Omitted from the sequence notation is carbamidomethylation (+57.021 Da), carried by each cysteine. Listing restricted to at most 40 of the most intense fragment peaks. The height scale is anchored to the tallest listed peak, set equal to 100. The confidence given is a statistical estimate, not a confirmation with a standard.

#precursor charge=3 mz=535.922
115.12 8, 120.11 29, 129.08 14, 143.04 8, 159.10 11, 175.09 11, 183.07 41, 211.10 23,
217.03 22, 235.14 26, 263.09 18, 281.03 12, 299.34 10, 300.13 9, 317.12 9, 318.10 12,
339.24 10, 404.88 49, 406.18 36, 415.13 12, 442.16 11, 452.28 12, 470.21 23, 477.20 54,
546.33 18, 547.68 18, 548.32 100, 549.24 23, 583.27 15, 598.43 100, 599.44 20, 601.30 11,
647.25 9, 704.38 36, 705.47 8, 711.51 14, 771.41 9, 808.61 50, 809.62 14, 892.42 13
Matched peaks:
mz,ion
159.10,imm(W)
175.09,y1
317.12,y2-H2O
318.10,y2-NH3
406.18,y3
470.21,b4-H2O
477.20,y4
548.32,y5
549.24,y5 M+1
583.27,b5-H2O
601.30,b5
647.25,y6
704.38,y7
705.47,y7 M+1
771.41,b7
892.42,y9
Putative peptide: EGDWLIGMGVAAACR
Confidence: firm
Other candidates: none
Mods: only the fixed ones; Calculated monoisotopic mass: 1604.7439 Da; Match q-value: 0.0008; Source protein: Xanthine dehydrogenase family protein molybdopterin-binding subunit (N4G62_02770, A0ABU5LM02); Residues whose order the peaks leave open: E1-L5, A13-C14

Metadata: The study's record names Rhizobium sp. Leaf68 and Sphingomonas sp. Leaf257. Protease used: trypsin. Spectra were recorded on Orbitrap Fusion using HCD fragmentation. MS2 resolution: low (0.5 m/z tolerance).